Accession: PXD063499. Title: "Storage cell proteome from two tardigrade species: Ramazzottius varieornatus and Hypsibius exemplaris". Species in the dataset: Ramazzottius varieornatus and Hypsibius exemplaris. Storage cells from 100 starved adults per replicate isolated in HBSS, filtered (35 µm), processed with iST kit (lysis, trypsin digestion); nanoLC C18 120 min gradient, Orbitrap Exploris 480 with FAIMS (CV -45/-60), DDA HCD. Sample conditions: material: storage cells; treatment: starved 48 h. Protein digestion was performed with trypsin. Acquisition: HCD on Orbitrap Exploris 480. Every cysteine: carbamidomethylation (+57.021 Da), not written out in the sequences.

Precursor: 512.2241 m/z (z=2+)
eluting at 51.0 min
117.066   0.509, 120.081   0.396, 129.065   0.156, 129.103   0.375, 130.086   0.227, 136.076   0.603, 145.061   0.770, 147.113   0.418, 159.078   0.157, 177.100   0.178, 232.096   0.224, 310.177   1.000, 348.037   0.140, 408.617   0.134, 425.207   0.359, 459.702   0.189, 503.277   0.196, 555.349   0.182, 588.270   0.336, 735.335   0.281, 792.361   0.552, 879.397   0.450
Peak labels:
147.113: y1
310.177: y2
425.207: y3
588.270: y4
735.335: y5
792.361: y6
879.397: y7
145.061: b2
232.096: b3
129.103: y1-H2O
130.086: y1-NH3
459.702: y8-H2O^2
117.066: a2
120.081: imm. F
136.076: imm. Y
Possible identities:
  SGSGFYDYK (0.99)
Modified residues: none
Molecular formula: C47H62N10O16
Precursor mass error: -0.9 ppm
Explained intensity: 85%
Backbone bonds with an ion: 7 of 8
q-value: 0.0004
Protein match: Hydroxyacyl-coenzyme A dehydrogenase, mitochondrial (BV898_15876, A0A9X6NC37)
Residues: 721-729
Measured neutral mass: 1022.434 Da
Order not shown by the fragments: S1-G2